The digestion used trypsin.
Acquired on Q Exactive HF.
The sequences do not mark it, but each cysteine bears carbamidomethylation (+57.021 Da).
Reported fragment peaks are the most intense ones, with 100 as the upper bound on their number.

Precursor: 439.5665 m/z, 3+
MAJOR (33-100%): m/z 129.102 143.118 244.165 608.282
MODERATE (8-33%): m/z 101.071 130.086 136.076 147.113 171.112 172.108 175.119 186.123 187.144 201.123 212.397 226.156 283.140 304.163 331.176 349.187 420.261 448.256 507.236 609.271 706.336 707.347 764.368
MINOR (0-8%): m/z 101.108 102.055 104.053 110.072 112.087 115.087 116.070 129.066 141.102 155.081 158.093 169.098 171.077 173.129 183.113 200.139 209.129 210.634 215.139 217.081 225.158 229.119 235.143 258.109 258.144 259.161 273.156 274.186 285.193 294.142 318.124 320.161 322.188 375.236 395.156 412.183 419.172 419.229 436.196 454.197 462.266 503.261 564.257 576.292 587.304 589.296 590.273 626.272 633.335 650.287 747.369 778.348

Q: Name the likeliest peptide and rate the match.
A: GKYVPGQEVDPK
Assignment confidence: 99%
Other contenders: nothing close

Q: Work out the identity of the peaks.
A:
imm(Q): 101.071
imm(K): 101.108
imm(E): 102.055
y1-H2O: 129.102
y1-NH3: 130.086
imm(Y): 136.076
y1: 147.113
b2-NH3: 169.098
b2: 186.123
y2-H2O: 226.156
y2: 244.165
b5^2: 273.156
internal PGQ: 283.140
b3-H2O: 331.176
b3: 349.187
internal PGQE: 412.183
a4: 420.261
b4: 448.256
y5: 587.304
internal PGQEVD: 626.272

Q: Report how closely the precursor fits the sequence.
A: A theoretical m/z of 439.5663 puts the error at +0.3 ppm.

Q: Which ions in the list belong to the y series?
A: y1, y2 and y5.